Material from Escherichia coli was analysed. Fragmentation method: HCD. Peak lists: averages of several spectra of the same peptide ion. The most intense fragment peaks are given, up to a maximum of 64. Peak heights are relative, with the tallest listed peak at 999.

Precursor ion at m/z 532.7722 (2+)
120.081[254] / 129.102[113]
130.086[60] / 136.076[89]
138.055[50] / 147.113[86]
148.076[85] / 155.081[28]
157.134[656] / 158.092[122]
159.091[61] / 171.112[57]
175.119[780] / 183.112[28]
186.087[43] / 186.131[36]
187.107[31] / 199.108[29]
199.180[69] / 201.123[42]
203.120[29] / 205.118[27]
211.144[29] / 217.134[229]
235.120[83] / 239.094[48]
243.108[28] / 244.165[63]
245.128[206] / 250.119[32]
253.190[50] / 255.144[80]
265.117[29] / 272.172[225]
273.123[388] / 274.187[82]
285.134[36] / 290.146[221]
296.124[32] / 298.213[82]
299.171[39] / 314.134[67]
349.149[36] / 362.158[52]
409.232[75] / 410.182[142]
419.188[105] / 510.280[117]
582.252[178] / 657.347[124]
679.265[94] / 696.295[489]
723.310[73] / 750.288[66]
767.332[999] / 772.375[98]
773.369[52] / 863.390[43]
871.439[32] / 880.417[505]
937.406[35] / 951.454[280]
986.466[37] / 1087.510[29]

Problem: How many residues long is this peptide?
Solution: The peptide is 9 residues long.

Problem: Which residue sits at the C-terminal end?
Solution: R, arginine.

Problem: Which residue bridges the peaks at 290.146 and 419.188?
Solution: Subtraction gives 129.042, which matches the residue mass of glutamate (E) (129.043).

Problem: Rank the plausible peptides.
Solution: LAIANYEDR
Estimated probability: 0.99

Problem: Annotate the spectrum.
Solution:
136.076,imm Y
157.134,a2+
158.092,y1-NH3+
175.119,y1+
186.087,int AN
273.123,y2-NH3+
290.146,y2+
298.213,b3+
299.171,int IAN
349.149,int ANY
419.188,y3+
582.252,y4+
679.265,y5-NH3+
696.295,y5+
767.332,y6+
863.390,y7-NH3+
880.417,y7+
951.454,y8+